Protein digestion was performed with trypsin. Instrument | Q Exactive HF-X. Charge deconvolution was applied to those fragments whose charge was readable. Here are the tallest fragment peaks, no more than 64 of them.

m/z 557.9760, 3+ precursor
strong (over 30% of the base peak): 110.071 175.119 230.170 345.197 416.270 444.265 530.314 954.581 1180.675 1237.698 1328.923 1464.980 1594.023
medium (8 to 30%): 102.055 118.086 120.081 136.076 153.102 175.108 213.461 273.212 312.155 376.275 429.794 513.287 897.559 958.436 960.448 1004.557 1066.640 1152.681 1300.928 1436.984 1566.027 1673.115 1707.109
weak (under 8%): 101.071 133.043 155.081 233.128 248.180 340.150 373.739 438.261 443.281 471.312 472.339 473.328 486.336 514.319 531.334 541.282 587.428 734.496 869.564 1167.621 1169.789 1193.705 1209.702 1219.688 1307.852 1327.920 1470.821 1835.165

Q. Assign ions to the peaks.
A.
- E immonium, 102.055
- y(1), 118.086
- F immonium, 120.081
- Y immonium, 136.076
- y(2), 175.108
- whole tag, 230.170
- b(1), 587.428
- b(2), 734.496
- a(3), 869.564
- b(3), 897.559
- b(4), 954.581
- a(6), 1152.681
- b(6), 1180.675
- a(7), 1209.702
- b(7)-H2O, 1219.688
- b(7), 1237.698

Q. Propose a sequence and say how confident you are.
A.
1. (tmt)-K(tmt)FYGPEGPYGV (prob. 0.99)

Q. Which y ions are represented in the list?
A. y1 and y2.